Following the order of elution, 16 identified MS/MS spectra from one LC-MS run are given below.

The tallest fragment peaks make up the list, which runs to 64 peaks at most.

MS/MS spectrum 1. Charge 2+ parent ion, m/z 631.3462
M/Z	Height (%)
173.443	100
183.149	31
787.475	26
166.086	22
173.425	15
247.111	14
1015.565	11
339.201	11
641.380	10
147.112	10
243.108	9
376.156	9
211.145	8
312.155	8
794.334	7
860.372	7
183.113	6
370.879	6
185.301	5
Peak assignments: 147.112 y(1) | 183.113 b(2)-CH4SO | 247.111 b(2) | 312.155 b(3)-CH4SO | 376.156 b(3) | 787.475 y(7) | 1015.565 y(9)
Best hit: VM(ox)EVDGKQLVK
Probability correct: 0.90
Other possibilities: none found
Modifications: oxidation on M2
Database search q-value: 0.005
Organism: Clostridioides difficile
Observed mass: 1260.678 Da

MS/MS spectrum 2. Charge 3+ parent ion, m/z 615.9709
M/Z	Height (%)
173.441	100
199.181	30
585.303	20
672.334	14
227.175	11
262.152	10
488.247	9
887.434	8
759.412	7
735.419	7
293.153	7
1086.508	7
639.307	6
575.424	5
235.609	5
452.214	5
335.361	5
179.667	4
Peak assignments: 199.181 a(2) | 227.175 b(2) | 262.152 y(2) | 293.153 y(5)(2+) | 488.247 y(4) | 585.303 y(5) | 672.334 y(6) | 887.434 y(8)
Best hit: IIINDKDM(ox)TNSPPESR
Probability correct: 0.90
Other possibilities: none found
Modifications: oxidation on M8
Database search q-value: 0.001
Observed mass: 1844.891 Da

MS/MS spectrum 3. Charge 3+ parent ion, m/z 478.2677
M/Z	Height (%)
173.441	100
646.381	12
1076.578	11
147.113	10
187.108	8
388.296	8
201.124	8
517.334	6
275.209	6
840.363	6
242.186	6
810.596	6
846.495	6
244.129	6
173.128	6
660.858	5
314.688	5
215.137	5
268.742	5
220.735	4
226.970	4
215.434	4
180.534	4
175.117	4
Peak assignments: 147.113 y(1) | 201.124 a(2) | 275.209 y(2) | 314.688 y(5)-H2O(2+) | 388.296 y(3) | 517.334 y(4) | 646.381 y(5) | 846.495 y(7) | 1076.578 y(9)
Best hit: LDKTESLEELKK
Probability correct: 0.99
Other possibilities: none found
Modifications: none
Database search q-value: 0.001
Organism: Clostridioides difficile
Observed mass: 1431.781 Da

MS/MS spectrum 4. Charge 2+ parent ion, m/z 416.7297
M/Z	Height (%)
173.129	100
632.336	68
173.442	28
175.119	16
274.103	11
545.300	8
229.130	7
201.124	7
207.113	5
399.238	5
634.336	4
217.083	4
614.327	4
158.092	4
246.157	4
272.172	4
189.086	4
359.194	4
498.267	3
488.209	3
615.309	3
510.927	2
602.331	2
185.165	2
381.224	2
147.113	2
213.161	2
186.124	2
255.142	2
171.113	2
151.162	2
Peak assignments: 158.092 y(1)-NH3 | 171.113 int(GL) | 173.129 a(2) | 175.119 y(1) | 189.086 int(SE-CO) | 201.124 b(2) | 217.083 int(SE) | 229.130 y(2)-NH3 | 246.157 y(2) | 274.103 int(SEG) | 399.238 y(4)-NH3 | 545.300 y(5) | 614.327 y(6)-H2O | 615.309 y(6)-NH3 | 632.336 y(6)
Best hit: SISEGLAR
Probability correct: 0.95
Other possibilities: none found
Modifications: none
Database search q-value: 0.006
Organism: Clostridioides difficile
Observed mass: 831.445 Da

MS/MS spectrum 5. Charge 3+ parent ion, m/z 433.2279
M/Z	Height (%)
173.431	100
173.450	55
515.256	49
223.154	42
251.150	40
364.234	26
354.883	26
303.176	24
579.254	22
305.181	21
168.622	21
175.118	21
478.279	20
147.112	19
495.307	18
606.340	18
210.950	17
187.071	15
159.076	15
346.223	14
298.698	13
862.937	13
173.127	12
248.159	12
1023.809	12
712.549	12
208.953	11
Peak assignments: 175.118 y(1) | 223.154 a(2) | 251.150 b(2) | 303.176 y(2) | 346.223 b(3)-H2O | 364.234 b(3) | 478.279 b(4) | 515.256 y(8)-H2O(2+) | 579.254 y(4) | 606.340 b(5)
Best hit: HIINQLM(ox)EQR
Probability correct: 0.99
Other possibilities: none found
Modifications: oxidation on M7
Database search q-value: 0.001
Organism: Clostridioides difficile
Observed mass: 1296.662 Da

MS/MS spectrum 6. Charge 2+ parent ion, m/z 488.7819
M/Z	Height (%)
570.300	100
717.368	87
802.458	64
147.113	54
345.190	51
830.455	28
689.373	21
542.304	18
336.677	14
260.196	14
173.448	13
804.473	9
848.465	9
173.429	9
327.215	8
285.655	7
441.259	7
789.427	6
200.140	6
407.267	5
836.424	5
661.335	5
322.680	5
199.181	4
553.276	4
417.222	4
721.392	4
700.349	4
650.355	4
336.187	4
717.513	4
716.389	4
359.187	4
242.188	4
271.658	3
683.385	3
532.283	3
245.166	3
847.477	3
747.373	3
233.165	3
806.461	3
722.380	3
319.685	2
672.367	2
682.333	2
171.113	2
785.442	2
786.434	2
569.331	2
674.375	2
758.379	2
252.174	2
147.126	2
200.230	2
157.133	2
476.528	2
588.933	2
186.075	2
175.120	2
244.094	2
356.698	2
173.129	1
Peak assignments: 147.113 y(1) | 171.113 b(2) | 242.188 y(2)-H2O | 244.094 int(NE) | 260.196 y(2) | 285.655 b(5)(2+) | 327.215 b(3) | 359.187 b(6)(2+) | 407.267 y(3) | 441.259 b(4) | 542.304 a(5) | 553.276 b(5)-NH3 | 570.300 b(5) | 650.355 y(5) | 689.373 a(6) | 700.349 b(6)-NH3 | 717.368 b(6) | 789.427 y(6)-NH3 | 802.458 a(7) | 806.461 y(6) | 830.455 b(7)
Best hit: GIRNEFLK
Probability correct: 0.99
Other possibilities: none found
Modifications: none
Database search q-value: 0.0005
Organism: Clostridioides difficile
Observed mass: 975.549 Da

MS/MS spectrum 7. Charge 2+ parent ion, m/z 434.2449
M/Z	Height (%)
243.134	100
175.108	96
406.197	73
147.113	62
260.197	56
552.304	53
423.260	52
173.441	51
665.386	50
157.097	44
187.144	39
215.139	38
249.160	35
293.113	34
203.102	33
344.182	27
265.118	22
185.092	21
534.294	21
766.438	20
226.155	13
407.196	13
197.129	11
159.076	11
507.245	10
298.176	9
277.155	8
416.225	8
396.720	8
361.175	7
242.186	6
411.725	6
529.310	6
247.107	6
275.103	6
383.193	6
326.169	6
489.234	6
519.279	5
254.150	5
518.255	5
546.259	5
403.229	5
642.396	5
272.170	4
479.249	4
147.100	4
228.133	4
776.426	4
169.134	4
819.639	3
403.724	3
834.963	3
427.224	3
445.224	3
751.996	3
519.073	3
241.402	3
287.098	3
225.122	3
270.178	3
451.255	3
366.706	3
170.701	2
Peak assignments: 147.113 y(1) | 175.108 a(2) | 185.092 b(2)-H2O | 187.144 int(TL-CO) | 197.129 int(TL-H2O) | 203.102 b(2) | 215.139 int(TL) | 225.122 int(LE-H2O) | 242.186 y(2)-H2O | 243.134 int(LE) | 249.160 int(YI-CO) | 260.197 y(2) | 265.118 int(EY-CO) | 275.103 int(EY-H2O) | 277.155 int(YI) | 293.113 int(EY) | 298.176 b(3)-H2O | 326.169 int(TLE-H2O) | 344.182 int(TLE) | 406.197 int(LEY) | 423.260 y(3) | 445.224 b(4) | 507.245 int(TLEY) | 519.279 int(LEYI) | 534.294 y(4)-H2O | 552.304 y(4) | 665.386 y(5) | 766.438 y(6)
Best hit: TTLEYIK
Probability correct: 0.99
Other possibilities: none found
Modifications: none
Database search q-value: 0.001
Organism: Clostridioides difficile
Observed mass: 866.475 Da

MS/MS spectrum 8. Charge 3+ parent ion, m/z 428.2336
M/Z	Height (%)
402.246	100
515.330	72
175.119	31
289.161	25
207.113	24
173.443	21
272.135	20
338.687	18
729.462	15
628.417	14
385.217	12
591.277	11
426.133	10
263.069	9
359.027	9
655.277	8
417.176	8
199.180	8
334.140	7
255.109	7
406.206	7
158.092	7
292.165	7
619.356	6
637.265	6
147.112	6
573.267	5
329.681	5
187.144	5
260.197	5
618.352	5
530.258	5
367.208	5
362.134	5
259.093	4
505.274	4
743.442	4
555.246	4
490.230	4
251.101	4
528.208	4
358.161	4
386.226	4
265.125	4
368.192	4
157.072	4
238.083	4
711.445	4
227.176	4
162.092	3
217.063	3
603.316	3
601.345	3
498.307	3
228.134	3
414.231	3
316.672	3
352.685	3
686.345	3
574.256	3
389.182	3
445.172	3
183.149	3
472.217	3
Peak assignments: 158.092 y(1)-NH3 | 175.119 y(1) | 199.180 int(II-CO) | 227.176 int(II) | 228.134 int(LN) | 263.069 b(2) | 272.135 y(2)-NH3 | 289.161 y(2) | 292.165 int(YK) | 362.134 b(3)-CH4SO | 385.217 y(3)-NH3 | 402.246 y(3) | 426.133 b(3) | 490.230 b(4)-CH4SO | 498.307 y(4)-NH3 | 515.330 y(4) | 591.277 b(5)-CH4SO | 628.417 y(5) | 637.265 b(5)-H2O | 655.277 b(5) | 711.445 y(6)-H2O | 729.462 y(6)
Best hit: M(ox)DYKTIILNR
Probability correct: 0.99
Other possibilities: none found
Modifications: oxidation on M1
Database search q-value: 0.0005
Organism: Clostridioides difficile
Observed mass: 1281.679 Da

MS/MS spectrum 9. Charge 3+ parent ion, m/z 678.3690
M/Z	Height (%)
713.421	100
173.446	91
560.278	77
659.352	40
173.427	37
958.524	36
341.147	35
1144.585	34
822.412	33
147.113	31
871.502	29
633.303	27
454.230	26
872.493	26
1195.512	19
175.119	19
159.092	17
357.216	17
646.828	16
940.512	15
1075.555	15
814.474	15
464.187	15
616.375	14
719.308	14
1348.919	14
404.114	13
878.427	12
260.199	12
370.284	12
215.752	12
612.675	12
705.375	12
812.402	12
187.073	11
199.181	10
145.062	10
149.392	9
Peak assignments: 147.113 y(1) | 260.199 y(2) | 341.147 int(PNE) | 357.216 y(6)(2+) | 454.230 int(PNEL) | 616.375 y(5) | 713.421 y(6) | 814.474 y(7) | 822.412 b(16)-NH3(2+) | 871.502 y(8) | 872.493 b(8)-NH3 | 940.512 y(9)-H2O | 958.524 y(9) | 1144.585 y(11)
Best hit: KVGIKDTFGESGTPNELLK
Probability correct: 0.90
Other possibilities: none found
Modifications: none
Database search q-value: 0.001
Organism: Clostridioides difficile
Observed mass: 2032.085 Da

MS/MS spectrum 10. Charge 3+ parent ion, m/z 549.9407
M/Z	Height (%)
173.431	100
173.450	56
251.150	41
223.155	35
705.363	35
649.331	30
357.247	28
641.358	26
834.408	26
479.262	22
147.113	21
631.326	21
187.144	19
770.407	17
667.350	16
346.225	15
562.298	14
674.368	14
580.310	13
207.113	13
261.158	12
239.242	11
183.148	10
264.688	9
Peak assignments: 147.113 y(1) | 223.155 a(2) | 251.150 b(2) | 346.225 b(3)-H2O | 357.247 y(3) | 479.262 b(4) | 562.298 b(5)-H2O | 580.310 b(5) | 641.358 y(6)-CH4SO | 649.331 b(6)-H2O | 667.350 b(6) | 705.363 y(6) | 770.407 y(7)-CH4SO | 834.408 y(7)
Best hit: HILDTSFESM(ox)NPLK
Probability correct: 0.99
Other possibilities: none found
Modifications: oxidation on M10
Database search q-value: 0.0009
Organism: Clostridioides difficile
Observed mass: 1646.800 Da

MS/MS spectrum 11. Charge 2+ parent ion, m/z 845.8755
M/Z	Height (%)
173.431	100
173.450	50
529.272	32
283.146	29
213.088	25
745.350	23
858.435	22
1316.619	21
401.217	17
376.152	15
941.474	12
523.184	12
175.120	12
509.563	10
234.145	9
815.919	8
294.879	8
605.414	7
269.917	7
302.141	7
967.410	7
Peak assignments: 175.120 y(1) | 283.146 a(2) | 376.152 int(PDY) | 401.217 y(3) | 523.184 int(PDYM(ox)) | 529.272 y(4) | 745.350 y(6) | 858.435 y(7) | 941.474 y(8)-CH4SO | 1316.619 y(11)-CH4SO
Best hit: YFPDYM(ox)ITDQPER
Probability correct: 0.90
Other possibilities: none found
Modifications: oxidation on M6
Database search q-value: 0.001
Organism: Clostridioides difficile
Observed mass: 1689.736 Da

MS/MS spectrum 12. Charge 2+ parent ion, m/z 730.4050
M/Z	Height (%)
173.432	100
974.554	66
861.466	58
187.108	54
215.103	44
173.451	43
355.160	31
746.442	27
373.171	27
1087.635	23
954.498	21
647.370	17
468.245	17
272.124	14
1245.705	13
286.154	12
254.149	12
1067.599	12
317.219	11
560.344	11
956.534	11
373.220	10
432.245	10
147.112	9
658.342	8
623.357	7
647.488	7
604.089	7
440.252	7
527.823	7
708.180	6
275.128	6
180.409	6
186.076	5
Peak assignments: 147.112 y(1) | 187.108 a(2) | 215.103 b(2) | 272.124 b(3) | 317.219 y(3) | 355.160 b(4)-H2O | 373.171 b(4) | 432.245 y(4) | 468.245 b(5)-H2O | 560.344 y(5) | 623.357 y(12)(2+) | 647.370 y(6) | 746.442 y(7) | 861.466 y(8) | 956.534 y(9)-H2O | 974.554 y(9) | 1087.635 y(10) | 1245.705 y(12)
Best hit: DVGTIIDVSKDGIK
Probability correct: 0.99
Other possibilities: none found
Modifications: none
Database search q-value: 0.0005
Organism: Clostridioides difficile
Observed mass: 1458.795 Da

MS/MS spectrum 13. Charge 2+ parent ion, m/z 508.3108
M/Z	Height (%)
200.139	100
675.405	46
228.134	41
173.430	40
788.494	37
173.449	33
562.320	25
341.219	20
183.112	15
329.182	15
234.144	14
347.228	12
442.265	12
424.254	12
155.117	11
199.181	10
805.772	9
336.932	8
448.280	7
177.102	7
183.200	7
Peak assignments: 200.139 a(2) | 228.134 b(2) | 234.144 y(2) | 329.182 int(LNT) | 341.219 b(3) | 347.228 y(3) | 442.265 int(ILNT) | 448.280 y(4) | 562.320 y(5) | 675.405 y(6) | 788.494 y(7)
Best hit: NLILNTLSK
Probability correct: 0.99
Other possibilities: none found
Modifications: none
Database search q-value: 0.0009
Organism: Clostridioides difficile
Observed mass: 1014.607 Da

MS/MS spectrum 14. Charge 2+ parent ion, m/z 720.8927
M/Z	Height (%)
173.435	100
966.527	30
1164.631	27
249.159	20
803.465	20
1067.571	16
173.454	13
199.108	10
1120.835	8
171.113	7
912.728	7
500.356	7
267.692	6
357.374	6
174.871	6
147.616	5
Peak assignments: 171.113 int(PT-CO) | 199.108 int(PT) | 249.159 a(2) | 500.356 y(4) | 803.465 y(7) | 966.527 y(8) | 1067.571 y(9) | 1164.631 y(10)
Best hit: YIPTYSSEIVLR
Probability correct: 0.90
Other possibilities: none found
Modifications: none
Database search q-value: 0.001
Organism: Clostridioides difficile
Observed mass: 1439.771 Da

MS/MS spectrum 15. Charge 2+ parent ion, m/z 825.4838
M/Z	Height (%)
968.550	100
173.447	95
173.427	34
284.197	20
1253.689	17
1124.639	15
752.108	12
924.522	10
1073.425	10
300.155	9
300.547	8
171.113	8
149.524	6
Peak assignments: 171.113 b(2) | 284.197 b(3) | 300.155 int(IEG) | 968.550 y(9) | 1124.639 y(11) | 1253.689 y(12)
Best hit: AVLIEGVPGTTPQVLR
Probability correct: 0.90
Other possibilities: none found
Modifications: none
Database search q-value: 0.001
Organism: Clostridioides difficile
Observed mass: 1648.953 Da

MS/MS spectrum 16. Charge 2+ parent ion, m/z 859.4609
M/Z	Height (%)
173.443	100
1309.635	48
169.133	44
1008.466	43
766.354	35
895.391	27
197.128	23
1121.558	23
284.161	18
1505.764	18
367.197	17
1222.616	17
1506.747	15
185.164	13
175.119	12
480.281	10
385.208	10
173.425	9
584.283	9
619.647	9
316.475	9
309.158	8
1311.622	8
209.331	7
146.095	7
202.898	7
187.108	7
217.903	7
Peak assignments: 169.133 int(PV-CO) | 175.119 y(1) | 185.164 a(2) | 187.108 int(VS) | 197.128 int(PV) | 284.161 int(PVS) | 385.208 int(PVST) | 766.354 y(6) | 895.391 y(7) | 1008.466 y(8) | 1121.558 y(9) | 1222.616 y(10) | 1309.635 y(11) | 1505.764 y(13)
Best hit: VLPVSTLLEGQYNER
Probability correct: 0.99
Other possibilities: none found
Modifications: none
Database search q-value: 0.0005
Organism: Clostridioides difficile
Observed mass: 1716.907 Da

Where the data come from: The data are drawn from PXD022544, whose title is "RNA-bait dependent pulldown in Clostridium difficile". Derived from Clostridioides difficile 630. Sample details: strain: 630; material: cell lysate; extract: RNA-bait pull-down eluate (streptavidin beads). Digested with trypsin. Fragmentation was carried out by HCD, with Orbitrap Fusion as the instrument.